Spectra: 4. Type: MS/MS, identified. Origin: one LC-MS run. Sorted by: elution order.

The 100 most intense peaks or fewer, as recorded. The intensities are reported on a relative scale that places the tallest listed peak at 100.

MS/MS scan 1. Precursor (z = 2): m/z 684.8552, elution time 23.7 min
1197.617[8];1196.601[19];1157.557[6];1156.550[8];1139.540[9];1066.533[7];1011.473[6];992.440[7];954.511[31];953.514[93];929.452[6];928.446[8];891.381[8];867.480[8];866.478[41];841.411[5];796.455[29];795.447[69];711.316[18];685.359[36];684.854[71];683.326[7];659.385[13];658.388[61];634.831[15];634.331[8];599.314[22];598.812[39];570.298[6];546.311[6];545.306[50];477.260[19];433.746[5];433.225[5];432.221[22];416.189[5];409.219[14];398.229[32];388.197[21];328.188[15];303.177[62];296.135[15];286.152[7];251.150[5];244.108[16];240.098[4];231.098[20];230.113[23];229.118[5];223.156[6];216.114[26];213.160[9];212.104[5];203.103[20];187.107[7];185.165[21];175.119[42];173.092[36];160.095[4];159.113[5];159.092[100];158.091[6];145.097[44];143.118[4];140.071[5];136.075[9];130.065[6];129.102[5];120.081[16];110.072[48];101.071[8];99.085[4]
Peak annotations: 175.119 is y1 +R, 303.177 is y2 +Q, 432.221 is y3 +E, 545.306 is y4 +I, 658.388 is y5 +I, 795.447 is y6 +H, 398.229 is y6(2+), 866.478 is y7 +A, 433.746 is y7(2+), 953.514 is y8 +S, 477.260 is y8(2+), 570.298 is y9(2+) +W, 1196.601 is y10 +G, 598.812 is y10(2+), 634.331 is y11(2+) +A, 173.092 is b2 +TA, 230.113 is b3 +G, 416.189 is b4 +W, 711.316 is b7 +SAH, 1066.533 is b10 +IIE, 158.091 is y1-NH3, 286.152 is y2-NH3, 212.104 is b3-H2O, 145.097 is a2, 388.197 is a4, 683.326 is a7, 684.854 is p(2+), 216.114 is internal-GW-CO, 223.156 is internal-HI-CO, 244.108 is internal-GW, 251.150 is internal-HI, 296.135 is internal-SAH, 409.219 is internal-SAHI, 101.071 is imm(Q), 110.072 is imm(H), 159.092 is imm(W), 160.095 is imm(W) 13C, 433.225 is y3 13C, 546.311 is y4 13C, 599.314 is y10(2+) 13C, 659.385 is y5 13C, 685.359 is p(2+) 13C, 796.455 is y6 13C, 867.480 is y7 13C, 954.511 is y8 13C
ID: TAGWSAHIIEQR, probability 99%
Calculated mass: 1367.6946 Da
Intensity explained: 84%

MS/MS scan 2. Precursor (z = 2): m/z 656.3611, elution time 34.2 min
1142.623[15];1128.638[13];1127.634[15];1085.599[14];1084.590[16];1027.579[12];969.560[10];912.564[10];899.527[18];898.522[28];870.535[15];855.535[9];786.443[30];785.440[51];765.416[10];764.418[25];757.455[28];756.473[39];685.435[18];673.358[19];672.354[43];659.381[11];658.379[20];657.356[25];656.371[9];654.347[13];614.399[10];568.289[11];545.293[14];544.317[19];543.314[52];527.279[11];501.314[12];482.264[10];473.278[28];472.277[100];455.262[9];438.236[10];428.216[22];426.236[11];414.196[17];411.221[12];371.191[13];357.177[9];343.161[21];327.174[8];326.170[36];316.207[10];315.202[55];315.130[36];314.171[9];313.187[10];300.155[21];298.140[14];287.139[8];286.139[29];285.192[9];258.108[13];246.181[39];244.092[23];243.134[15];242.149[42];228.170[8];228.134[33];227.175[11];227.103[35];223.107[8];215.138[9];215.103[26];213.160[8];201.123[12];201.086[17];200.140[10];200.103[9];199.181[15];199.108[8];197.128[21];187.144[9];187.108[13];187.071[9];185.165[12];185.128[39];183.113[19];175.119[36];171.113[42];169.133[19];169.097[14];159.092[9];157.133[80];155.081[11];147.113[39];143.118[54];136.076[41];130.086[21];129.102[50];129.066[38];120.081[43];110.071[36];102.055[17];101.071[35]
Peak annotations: 147.113 is y1 +K, 246.181 is y2 +V, 472.277 is y4 +PE, 543.314 is y5 +A, 672.354 is y6 +E, 785.440 is y7 +I, 898.522 is y8 +L, 969.560 is y9 +A, 1084.590 is y10 +D, 129.066 is b2 +GA, 228.134 is b3 +V, 343.161 is b4 +D, 414.196 is b5 +A, 527.279 is b6 +L, 129.102 is y1-H2O, 130.086 is y1-NH3, 228.170 is y2-H2O, 654.347 is y6-H2O, 101.071 is a2, 200.140 is a3, 286.139 is internal-AVD, 298.140 is internal-EAP, 300.155 is internal-DAL, 314.171 is internal-IEA, 326.170 is internal-PEV, 357.177 is internal-AVDA, 411.221 is internal-IEAP, 102.055 is imm(E), 287.139 is internal-AVD 13C, 327.174 is internal-PEV 13C, 473.278 is y4 13C, 544.317 is y5 13C, 673.358 is y6 13C, 786.443 is y7 13C, 899.527 is y8 13C, 1085.599 is y10 13C
ID: GAVDALIEAPEVK, probability 99%
Calculated mass: 1310.7082 Da
Intensity explained: 42%
Probable co-eluting peptide: ALGAELVLTEPAK (2+), giving 185.128 is b2, 242.149 is b3, 313.187 is b4, 315.202 is y3, 545.293 is y5, 658.379 is y6, 870.535 is y8, 1127.634 is y11

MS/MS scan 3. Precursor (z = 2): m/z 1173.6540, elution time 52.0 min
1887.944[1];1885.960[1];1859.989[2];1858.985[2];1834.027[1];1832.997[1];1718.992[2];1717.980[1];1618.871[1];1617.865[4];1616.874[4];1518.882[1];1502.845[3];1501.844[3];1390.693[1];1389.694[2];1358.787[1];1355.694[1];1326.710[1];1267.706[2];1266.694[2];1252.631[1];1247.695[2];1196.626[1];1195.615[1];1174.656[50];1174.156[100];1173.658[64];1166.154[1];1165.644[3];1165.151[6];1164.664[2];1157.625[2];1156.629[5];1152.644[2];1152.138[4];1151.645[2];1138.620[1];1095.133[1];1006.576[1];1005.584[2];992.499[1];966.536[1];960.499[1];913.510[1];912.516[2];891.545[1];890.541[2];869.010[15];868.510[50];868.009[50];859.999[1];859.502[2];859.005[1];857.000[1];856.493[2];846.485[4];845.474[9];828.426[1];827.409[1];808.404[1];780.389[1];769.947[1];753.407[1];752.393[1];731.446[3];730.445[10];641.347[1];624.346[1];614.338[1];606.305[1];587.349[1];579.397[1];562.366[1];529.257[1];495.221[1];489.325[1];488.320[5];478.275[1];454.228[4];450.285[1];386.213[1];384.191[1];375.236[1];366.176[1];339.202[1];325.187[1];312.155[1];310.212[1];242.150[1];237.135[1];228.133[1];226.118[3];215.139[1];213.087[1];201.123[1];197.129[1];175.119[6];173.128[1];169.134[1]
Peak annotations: 175.119 is y1 +R, 375.236 is y3 +TV, 488.320 is y4 +L, 730.445 is y6 +LE, 845.474 is y7 +D, 960.499 is y8 +D, 1156.629 is y10 +PV, 769.947 is y13(2+) +LLR, 868.009 is y15(2+) +PV, 384.191 is b4, 1501.844 is b14, 1616.874 is b15 +D, 1858.985 is b17 +LE, 1138.620 is y10-H2O, 1717.980 is y15-NH3, 859.005 is y15-H2O(2+), 859.502 is y15-NH3(2+), 1832.997 is y16-NH3, 366.176 is b4-H2O, 228.133 is a3, 1164.664 is p-H2O(2+), 1165.151 is p-NH3(2+), 1173.658 is p(2+), 169.134 is internal-PV-CO, 173.128 is internal-TV-CO, 197.129 is internal-PV, 201.123 is internal-TV, 213.087 is internal-DP, 215.139 is internal-LT, 226.118 is internal-PQ, 242.150 is internal-QI, 310.212 is internal-PVL, 312.155 is internal-DPV, 339.202 is internal-PQI, 454.228 is internal-PQID, 579.397 is internal-PVLLR, 489.325 is y4 13C, 731.446 is y6 13C, 846.485 is y7 13C, 859.999 is y15-NH3(2+) 13C, 868.510 is y15(2+) 13C, 869.010 is y15(2+) 13C2, 1157.625 is y10 13C, 1165.644 is p-NH3(2+) 13C, 1166.154 is p-NH3(2+) 13C2, 1174.156 is p(2+) 13C, 1174.656 is p(2+) 13C2, 1502.845 is b14 13C, 1617.865 is b15 13C, 1618.871 is b15 13C2, 1718.992 is y15-NH3 13C, 1859.989 is b17 13C
ID: GTPQIDPVLLRPVDDLELTVR, probability 90%
Calculated mass: 2345.2955 Da
Intensity explained: 90%

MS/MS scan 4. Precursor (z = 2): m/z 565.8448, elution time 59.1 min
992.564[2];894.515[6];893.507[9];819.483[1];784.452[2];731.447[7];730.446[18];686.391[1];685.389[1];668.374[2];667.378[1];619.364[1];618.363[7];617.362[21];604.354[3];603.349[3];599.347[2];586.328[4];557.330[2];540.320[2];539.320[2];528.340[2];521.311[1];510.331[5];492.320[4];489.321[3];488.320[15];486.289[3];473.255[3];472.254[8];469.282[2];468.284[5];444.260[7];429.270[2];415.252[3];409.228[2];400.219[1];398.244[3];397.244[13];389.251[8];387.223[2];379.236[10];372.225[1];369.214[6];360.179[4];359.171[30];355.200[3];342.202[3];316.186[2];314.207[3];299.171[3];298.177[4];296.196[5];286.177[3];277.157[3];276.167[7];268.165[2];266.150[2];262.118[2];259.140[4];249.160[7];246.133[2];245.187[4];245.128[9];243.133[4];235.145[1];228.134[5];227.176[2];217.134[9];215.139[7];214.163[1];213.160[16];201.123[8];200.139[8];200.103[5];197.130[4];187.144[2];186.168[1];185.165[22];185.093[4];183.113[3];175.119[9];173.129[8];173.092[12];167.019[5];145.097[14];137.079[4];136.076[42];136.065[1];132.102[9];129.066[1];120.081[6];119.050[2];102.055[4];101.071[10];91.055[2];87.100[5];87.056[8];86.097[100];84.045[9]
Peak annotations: 132.102 is y1 +L, 245.187 is y2 +I, 603.349 is y5 +PFN, 213.160 is b2 +LV, 314.207 is b3 +T, 415.252 is b4 +T, 528.340 is b5 +I, 227.176 is y2-H2O, 342.202 is y3-NH3, 586.328 is y5-NH3, 296.196 is b3-H2O, 397.244 is b4-H2O, 510.331 is b5-H2O, 185.165 is a2, 557.330 is p-NH3(2+), 298.177 is internal-TTI-H2O, 316.186 is internal-TTI, 359.171 is internal-PFN, 472.254 is internal-IPFN, 86.097 is imm(L/I), 87.056 is imm(N), 120.081 is imm(F), 87.100 is imm(L/I) 13C, 186.168 is a2 13C, 214.163 is b2 13C, 360.179 is internal-PFN 13C, 398.244 is b4-H2O 13C, 473.255 is internal-IPFN 13C
ID: LVTTIPFNIL, probability 98%
Calculated mass: 1129.6747 Da
Intensity explained: 41%

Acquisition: Proteins were subjected to digestion with trypsin. Analysis was carried out on Q Exactive.